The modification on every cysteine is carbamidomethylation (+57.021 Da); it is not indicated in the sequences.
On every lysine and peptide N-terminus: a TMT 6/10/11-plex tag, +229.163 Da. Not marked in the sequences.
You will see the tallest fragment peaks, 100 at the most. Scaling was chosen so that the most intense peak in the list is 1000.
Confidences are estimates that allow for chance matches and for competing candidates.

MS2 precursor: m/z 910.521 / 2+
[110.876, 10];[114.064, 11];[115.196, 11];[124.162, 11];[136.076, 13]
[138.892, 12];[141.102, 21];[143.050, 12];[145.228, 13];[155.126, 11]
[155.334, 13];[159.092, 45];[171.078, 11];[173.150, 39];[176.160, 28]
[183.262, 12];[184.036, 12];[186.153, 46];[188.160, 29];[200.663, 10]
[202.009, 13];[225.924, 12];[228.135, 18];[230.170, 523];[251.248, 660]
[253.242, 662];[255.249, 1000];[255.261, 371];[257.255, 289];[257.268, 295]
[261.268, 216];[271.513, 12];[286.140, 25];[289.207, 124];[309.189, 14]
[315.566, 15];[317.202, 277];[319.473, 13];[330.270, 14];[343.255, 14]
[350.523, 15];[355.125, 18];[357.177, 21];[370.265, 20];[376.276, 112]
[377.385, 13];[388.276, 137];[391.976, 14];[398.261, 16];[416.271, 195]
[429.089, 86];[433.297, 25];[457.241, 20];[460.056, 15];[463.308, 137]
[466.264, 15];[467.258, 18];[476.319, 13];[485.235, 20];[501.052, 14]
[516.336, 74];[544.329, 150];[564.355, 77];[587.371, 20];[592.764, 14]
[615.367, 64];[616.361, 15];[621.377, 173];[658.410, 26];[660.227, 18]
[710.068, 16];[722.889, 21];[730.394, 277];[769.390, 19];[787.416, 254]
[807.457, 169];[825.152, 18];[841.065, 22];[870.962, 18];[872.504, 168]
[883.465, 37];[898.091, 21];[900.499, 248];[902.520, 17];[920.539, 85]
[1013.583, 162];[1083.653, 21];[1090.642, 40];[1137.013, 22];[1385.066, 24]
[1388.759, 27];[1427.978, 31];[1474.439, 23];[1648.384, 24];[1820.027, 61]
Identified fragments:
ion	m/z
y1 +K	376.276
y2 +S	463.308
y3 +T	564.355
y4 +G	621.377
y5 +W	807.457
y6 +L	920.539
y8 +GL	1090.642
b1 +S	317.202
b2 +V	416.271
b3 +Q	544.329
b4 +A	615.367
b5 +D	730.394
b6 +G	787.416
b7 +L	900.499
b8 +L	1013.583
b2-H2O	398.261
b7-NH3	883.465
a1	289.207
a2	388.276
a3	516.336
a4	587.371
a7	872.504
precursor	1820.027
DGL internal	286.140
ADGL internal	357.177
immonium W	159.092
whole tag	230.170
Proposed peptide: SVQADGLLWGTSK (99%)
Modifications: only the fixed ones
Chemical formula: C76[13C]8H136N18[15N]2O24
Theoretical neutral mass: 1819.0245 Da
Bonds covered: 12 of 12
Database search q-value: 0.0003
Neutral mass: 1819.027 Da

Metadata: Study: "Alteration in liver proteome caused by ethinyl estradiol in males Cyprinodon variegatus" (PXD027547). The material is from Cyprinodon variegatus. Sample conditions: run type: fraction series; material: liver; sex: male; TMT mix: 5 ethinyl estradiol 100 ng/L pools and 5 solvent control (DMSO) pools; time: 7 days exposure. Protease used: trypsin. MS used: LTQ Orbitrap Elite.